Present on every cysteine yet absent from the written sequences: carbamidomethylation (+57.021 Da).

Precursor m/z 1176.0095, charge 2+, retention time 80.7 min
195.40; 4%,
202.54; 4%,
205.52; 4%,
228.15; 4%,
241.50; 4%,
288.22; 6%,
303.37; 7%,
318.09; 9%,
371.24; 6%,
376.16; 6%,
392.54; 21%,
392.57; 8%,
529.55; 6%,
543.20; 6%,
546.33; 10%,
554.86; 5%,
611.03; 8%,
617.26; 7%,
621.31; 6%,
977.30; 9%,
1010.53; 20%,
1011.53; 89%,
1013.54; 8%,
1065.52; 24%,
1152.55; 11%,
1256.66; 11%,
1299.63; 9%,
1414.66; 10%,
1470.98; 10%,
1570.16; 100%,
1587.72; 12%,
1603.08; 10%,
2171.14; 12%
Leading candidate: DSDLWFCQFSPDGSYLATGGK (confidence 90%)
Modified residues: only the fixed ones
Calculated mass: 2350.0212 Da
Error: -7.1 ppm
Matched intensity: 17%
Protein's organism: Schistosoma mansoni
Interpreted peaks: 318.09 -> b3 | 546.33 -> y6 | 617.26 -> b5 | 1065.52 -> y11 | 1152.55 -> y12 | 1299.63 -> y13 | 1587.72 -> y15

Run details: The sample material stems from Schistosoma mansoni. Recorded for this sample: material: esophageal fragment of adult worm; time: adult, 45 days after mouse infection. Digest: trypsin. Instrument | Q Exactive HF.